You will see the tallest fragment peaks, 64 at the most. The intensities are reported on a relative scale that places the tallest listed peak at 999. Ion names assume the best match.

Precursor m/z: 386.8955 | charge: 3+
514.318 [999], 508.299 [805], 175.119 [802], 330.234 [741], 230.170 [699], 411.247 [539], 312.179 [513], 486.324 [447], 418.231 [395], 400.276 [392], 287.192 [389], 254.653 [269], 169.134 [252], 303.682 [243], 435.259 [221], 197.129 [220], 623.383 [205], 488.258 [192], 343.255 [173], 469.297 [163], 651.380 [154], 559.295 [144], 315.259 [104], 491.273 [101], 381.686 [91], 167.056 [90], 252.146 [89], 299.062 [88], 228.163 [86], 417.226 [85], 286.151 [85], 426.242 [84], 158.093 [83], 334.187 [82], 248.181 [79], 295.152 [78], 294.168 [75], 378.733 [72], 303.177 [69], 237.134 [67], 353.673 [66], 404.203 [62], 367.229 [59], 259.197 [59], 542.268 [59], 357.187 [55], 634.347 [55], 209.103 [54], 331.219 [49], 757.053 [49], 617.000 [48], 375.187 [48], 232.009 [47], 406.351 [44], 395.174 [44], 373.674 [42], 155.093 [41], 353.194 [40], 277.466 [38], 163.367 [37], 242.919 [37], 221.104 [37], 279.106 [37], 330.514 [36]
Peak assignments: b3 (514.32), y4 (508.30), y1 (175.12), whole tag (230.17), y3 (411.25), y2 (312.18), a3 (486.32), b2 (400.28), y4^2+ (254.65), internal-PV-CO (169.13), internal-PV (197.13), a4 (623.38), b1 (343.26), b4 (651.38), a1 (315.26), y4-NH3 (491.27), y1-NH3 (158.09), internal-HPV (334.19), y2-NH3 (295.15), y2-H2O (294.17), internal-VH (237.13), b4-NH3 (634.35)
Sequence: (+229.16)-LGNHPVHR, 99%
Modified residues: a TMT 6/10/11-plex tag on the N-terminus; Theoretical neutral mass: 1157.6621 Da; Explained intensity: 61%; Cleavages seen: 7 of 7; Taxon: Homo sapiens; Residues the ladder does not order: none

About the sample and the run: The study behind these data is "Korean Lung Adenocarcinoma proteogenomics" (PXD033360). Derived from Homo sapiens. Sample conditions: material: lung tissue; clinical group: never-smoker lung adenocarcinoma without EGFR or ALK alteration; extract: tryptic peptides, high-pH reversed-phase fraction, global proteome; fraction: 23. Proteins were subjected to digestion with trypsin. MS2 spectra: HCD, acquired on Q Exactive.